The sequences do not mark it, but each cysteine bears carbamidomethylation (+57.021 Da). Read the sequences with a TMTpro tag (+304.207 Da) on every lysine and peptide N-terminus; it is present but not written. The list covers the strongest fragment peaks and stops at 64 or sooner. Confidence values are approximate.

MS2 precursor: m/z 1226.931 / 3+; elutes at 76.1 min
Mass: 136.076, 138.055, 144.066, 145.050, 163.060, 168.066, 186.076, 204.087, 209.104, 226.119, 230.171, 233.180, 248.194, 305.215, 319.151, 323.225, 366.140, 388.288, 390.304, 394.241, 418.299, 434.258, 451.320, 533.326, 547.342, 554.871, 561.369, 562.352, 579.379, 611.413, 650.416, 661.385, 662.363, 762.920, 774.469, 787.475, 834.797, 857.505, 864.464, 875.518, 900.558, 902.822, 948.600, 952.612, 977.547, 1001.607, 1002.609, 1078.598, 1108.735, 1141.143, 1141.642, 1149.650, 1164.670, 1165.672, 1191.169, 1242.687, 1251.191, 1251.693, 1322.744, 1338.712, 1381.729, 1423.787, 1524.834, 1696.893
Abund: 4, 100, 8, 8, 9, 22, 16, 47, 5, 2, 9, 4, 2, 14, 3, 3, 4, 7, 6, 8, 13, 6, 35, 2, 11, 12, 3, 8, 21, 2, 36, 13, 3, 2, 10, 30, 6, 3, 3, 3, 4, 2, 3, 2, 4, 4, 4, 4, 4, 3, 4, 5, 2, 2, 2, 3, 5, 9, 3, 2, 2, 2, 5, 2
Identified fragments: 451.320: y1 +K | 579.379: y2 +Q | 650.416: y3 +A | 787.475: y4 +H | 394.241: y4++ | 900.558: y5 +I | 1001.607: y6 +T | 1164.670: y7 +Y | 1322.744: y9 +GT | 1423.787: y10 +T | 1524.834: y11 +T | 762.920: y11++ | 418.299: b1 +L | 547.342: b2 +E | 661.385: b3 +N | 774.469: b4 +I | 875.518: b5 +T | 561.369: y2-H2O | 562.352: y2-NH3 | 857.505: b5-H2O | 1381.729: b10-NH3 | 390.304: a1 | 138.055: oxonium HexNAc fragment | 144.066: oxonium HexNAc fragment | 168.066: oxonium HexNAc-2H2O | 186.076: oxonium HexNAc-H2O | 204.087: oxonium HexNAc | 366.140: oxonium HexHexNAc | 1149.650: Y0++ | 1251.191: Y1++ | 209.104: HA internal | 136.076: imm Y | 305.215: whole tag | 1002.609: y6 iso1 | 1165.672: y7 iso1 | 1251.693: Y1++ iso1
Top hit: LEN(+1378.48)ITTGTYTIHAQK as its M+2 isotope (probable)
Modifications: an N-glycan of composition HexNAc2Hex6 on N3
Matched intensity: 80%
Bonds covered: 13 of 14
Protein: BOS complex subunit NOMO1 (Nomo1, Q6GQT9)
Location: 359-373
Species: Mus musculus
Neutral mass: 3677.771 Da (M+2 peak)
Stretches of unproven order: G7-T8

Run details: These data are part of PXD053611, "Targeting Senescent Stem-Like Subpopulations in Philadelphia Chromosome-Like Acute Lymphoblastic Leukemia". The sample comes from Mus musculus. Cells were lysed, digested, desalted and labelled with TMT16, then pooled. The pool was separated by high-pH HPLC into 40 fractions concatenated to 20. Phosphopeptides were enriched with TiO2 and analysed on a Q Exactive HF. Recorded for this sample: run type: fraction series; material: leukemia cells from xenograft; health: CRLF2-rearranged Ph-like B-cell acute lymphoblastic leukemia; treatment: ruxolitinib in vivo; extract: TiO2 phosphopeptide enrichment; mixed channels: ruxolitinib 0, 3, 7, 28, 56 days in two xenograft models; fraction: 18. Peptides were generated by digestion with trypsin. Mass spectrometer Q Exactive HF, fragmentation HCD.